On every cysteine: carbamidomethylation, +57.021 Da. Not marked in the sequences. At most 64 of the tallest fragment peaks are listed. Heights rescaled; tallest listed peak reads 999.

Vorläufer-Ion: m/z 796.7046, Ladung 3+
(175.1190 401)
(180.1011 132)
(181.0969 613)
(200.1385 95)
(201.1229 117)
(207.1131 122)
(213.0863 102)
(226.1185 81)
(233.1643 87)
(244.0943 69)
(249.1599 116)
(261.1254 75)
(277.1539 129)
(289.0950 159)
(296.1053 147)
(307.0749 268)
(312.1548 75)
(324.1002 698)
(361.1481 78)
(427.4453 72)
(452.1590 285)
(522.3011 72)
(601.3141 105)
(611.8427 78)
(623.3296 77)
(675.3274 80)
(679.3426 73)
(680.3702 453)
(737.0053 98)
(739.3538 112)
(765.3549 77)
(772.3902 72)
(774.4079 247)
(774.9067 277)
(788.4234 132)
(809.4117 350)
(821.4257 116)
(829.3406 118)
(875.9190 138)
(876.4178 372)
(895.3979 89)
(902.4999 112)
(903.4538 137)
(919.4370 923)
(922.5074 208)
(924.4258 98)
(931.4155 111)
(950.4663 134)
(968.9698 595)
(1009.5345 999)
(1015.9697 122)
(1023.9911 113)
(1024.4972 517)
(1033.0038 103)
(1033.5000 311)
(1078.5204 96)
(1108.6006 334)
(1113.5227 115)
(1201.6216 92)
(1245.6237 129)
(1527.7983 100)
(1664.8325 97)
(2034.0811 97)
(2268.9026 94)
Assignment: YCQVSFQDDHVSLESAFTVR
Probability: 99%
Could also be: -
Chemical formula: C104H154N28O35S
Monoisotopic mass: 2387.0852 Da
Precursor error: +2.8 ppm
Matched intensity: 52%
Bonds covered: 11 of 19
Source protein: Structural maintenance of chromosomes flexible hinge domain-containing protein 1 (SMCHD1, A6NHR9)
Protein's organism: Homo sapiens
Observed mass: 2387.092 Da
Residues whose order the peaks leave open: Y1-C2, F6-D9, S12-L13, S15-A16, F17-V19
Labelled peaks:
(175.1190 401) <y1>
(180.1011 132) <?>
(181.0969 613) <?>
(200.1385 95) <?>
(201.1229 117) <int(SL)>
(207.1131 122) <?>
(213.0863 102) <?>
(226.1185 81) <?>
(233.1643 87) <?>
(244.0943 69) <int(QD)>
(249.1599 116) <?>
(261.1254 75) <?>
(277.1539 129) <?>
(289.0950 159) <int(CQ)>
(296.1053 147) <a2>
(307.0749 268) <?>
(312.1548 75) <?>
(324.1002 698) <b2>
(361.1481 78) <?>
(427.4453 72) <?>
(452.1590 285) <b3>
(522.3011 72) <y4>
(601.3141 105) <?>
(611.8427 78) <?>
(623.3296 77) <y11(2+)>
(675.3274 80) <?>
(679.3426 73) <?>
(680.3702 453) <y6>
(737.0053 98) <?>
(739.3538 112) <?>
(765.3549 77) <?>
(772.3902 72) <?>
(774.4079 247) <?>
(774.9067 277) <?>
(788.4234 132) <?>
(809.4117 350) <y7>
(821.4257 116) <?>
(829.3406 118) <?>
(875.9190 138) <y15(2+)>
(876.4178 372) <?>
(895.3979 89) <?>
(902.4999 112) <?>
(903.4538 137) <?>
(919.4370 923) <y16(2+)>
(922.5074 208) <?>
(924.4258 98) <?>
(931.4155 111) <?>
(950.4663 134) <?>
(968.9698 595) <y17(2+)>
(1009.5345 999) <y9>
(1015.9697 122) <?>
(1023.9911 113) <y18-H2O(2+)>
(1024.4972 517) <y18-NH3(2+)>
(1033.0038 103) <y18(2+)>
(1033.5000 311) <?>
(1078.5204 96) <?>
(1108.6006 334) <y10>
(1113.5227 115) <?>
(1201.6216 92) <?>
(1245.6237 129) <?>
(1527.7983 100) <?>
(1664.8325 97) <?>
(2034.0811 97) <?>
(2268.9026 94) <?>

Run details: Biological source: Homo sapiens. The sample: strain: LoVo. Proteins were proteolysed with trypsin. Fragmentation was carried out by HCD.